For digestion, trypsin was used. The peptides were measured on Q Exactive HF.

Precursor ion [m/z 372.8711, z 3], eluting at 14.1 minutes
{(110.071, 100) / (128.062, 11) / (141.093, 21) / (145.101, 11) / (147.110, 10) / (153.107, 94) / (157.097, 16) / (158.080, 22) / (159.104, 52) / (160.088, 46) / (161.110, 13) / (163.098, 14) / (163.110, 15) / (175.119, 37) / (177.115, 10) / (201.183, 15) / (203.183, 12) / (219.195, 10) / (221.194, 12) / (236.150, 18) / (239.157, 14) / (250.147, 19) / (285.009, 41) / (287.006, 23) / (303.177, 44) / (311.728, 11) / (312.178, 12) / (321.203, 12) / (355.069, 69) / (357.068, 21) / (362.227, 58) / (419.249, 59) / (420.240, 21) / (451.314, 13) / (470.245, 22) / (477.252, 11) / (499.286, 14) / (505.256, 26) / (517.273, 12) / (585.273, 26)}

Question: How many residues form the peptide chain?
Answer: The peptide has 8 residues.

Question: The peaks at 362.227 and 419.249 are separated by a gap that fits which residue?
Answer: They sit 57.022 apart, and that matches glycine (G) (residue mass 57.021).

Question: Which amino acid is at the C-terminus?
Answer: Arginine, symbol R.

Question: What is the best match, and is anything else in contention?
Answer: [+304.2054]-GGIDSAHR
Est. probability: 99%

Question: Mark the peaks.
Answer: y1 (175.119); y2 (312.178); y4 (470.245); y5 (585.273); b1 (362.227); b2 (419.249); imm H (110.071)

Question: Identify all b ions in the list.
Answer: b1 and b2.

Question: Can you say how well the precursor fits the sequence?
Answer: We calculate m/z 372.8736, so the error is -6.8 ppm.

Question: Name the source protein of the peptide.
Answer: Alpha-amylase (A0A076L3F4), residues 543 to 550 (other genes whose proteins hold it: 2).

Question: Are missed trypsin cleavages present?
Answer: It has none.